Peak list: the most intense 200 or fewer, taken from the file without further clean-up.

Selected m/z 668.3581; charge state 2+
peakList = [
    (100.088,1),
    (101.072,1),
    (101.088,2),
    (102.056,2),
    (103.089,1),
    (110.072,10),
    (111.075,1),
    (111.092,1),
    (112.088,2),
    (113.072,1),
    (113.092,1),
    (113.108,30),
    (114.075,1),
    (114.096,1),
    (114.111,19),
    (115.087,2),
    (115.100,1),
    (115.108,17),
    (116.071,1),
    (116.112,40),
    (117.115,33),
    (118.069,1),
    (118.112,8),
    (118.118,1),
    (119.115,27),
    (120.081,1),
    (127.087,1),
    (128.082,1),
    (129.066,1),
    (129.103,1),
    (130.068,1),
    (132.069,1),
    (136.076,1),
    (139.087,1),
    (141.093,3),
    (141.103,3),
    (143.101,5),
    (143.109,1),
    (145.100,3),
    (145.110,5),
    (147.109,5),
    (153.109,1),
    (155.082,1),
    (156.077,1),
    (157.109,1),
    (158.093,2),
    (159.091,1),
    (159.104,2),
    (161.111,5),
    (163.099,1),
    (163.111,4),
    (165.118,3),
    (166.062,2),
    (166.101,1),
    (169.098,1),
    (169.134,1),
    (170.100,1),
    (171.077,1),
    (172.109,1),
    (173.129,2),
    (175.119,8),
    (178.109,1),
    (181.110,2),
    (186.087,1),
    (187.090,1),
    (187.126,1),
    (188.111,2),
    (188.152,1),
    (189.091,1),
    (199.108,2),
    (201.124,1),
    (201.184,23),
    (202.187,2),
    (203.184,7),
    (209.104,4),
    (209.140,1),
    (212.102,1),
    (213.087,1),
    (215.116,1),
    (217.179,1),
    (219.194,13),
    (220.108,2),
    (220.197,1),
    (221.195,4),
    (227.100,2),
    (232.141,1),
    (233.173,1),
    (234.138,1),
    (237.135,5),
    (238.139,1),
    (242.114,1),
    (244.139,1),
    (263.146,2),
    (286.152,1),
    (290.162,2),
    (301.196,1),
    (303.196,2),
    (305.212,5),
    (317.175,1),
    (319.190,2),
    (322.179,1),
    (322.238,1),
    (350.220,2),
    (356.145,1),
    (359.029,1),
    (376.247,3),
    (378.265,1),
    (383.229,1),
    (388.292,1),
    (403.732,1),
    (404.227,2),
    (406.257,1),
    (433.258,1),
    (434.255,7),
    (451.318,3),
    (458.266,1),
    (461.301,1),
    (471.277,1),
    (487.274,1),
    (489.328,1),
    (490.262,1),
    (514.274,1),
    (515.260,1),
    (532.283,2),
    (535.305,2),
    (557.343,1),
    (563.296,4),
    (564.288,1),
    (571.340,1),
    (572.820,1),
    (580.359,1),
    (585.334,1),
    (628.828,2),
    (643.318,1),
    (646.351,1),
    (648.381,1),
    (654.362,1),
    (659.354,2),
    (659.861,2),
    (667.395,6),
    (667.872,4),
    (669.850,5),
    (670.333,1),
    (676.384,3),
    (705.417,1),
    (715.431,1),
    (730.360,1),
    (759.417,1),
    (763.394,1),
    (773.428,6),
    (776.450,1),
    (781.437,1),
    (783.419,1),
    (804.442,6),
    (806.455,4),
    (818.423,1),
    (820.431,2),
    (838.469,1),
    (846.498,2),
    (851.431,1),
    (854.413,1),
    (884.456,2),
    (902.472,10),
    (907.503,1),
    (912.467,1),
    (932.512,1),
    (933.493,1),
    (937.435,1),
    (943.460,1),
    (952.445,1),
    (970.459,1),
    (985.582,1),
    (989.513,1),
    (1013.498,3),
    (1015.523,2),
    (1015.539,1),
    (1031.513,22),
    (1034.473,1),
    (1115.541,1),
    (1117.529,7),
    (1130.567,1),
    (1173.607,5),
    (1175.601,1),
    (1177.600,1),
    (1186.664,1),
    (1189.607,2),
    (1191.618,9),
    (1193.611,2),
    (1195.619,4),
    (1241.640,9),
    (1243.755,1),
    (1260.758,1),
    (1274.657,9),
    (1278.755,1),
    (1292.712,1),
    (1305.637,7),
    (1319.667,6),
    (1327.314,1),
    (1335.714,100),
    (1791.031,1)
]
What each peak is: y1 (175.119) | y2 (232.141) | y4 (404.227) | y5 (532.283) | y7 (773.428) | y8 (902.472) | b1 (434.255) | b2 (563.296) | b3 (676.384) | b4 (804.442) | b5 (932.512) | y1-18 (157.109) | y1-17 (158.093) | y2-17 (215.116) | y3-17 (286.152) | y5-18 (514.274) | y5-17 (515.260) | y6-17 (643.318) | y8-18 (884.456) | b6-18 (1015.539) | a1 (406.257) | a2 (535.305) | a3 (648.381) | a4 (776.450) | p-18(2+) (659.354) | p (1335.714) | imm(Q) (101.072) | imm(E) (102.056) | imm(R-17) (112.088) | whole tag (305.212) | reporter (113.108) | reporter (114.111) | reporter (115.108) | reporter (116.112) | reporter (117.115) | reporter (118.112) | reporter (118.118) | reporter (119.115) | p-18(2+) iso1 (659.861)
Best candidate: (+304.21)-EELQQTAGR
Confidence: 0.75
Lower-ranked matches: nothing close

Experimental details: Sample organism: Homo sapiens. Sample conditions: material: wound scraping; clinical group: neuropathic diabetic foot ulcer. Digestion enzyme: trypsin. Spectra were acquired on Q Exactive. These are deconvoluted peaks, so an ion of higher charge, the precursor included, can appear at its 1+ m/z.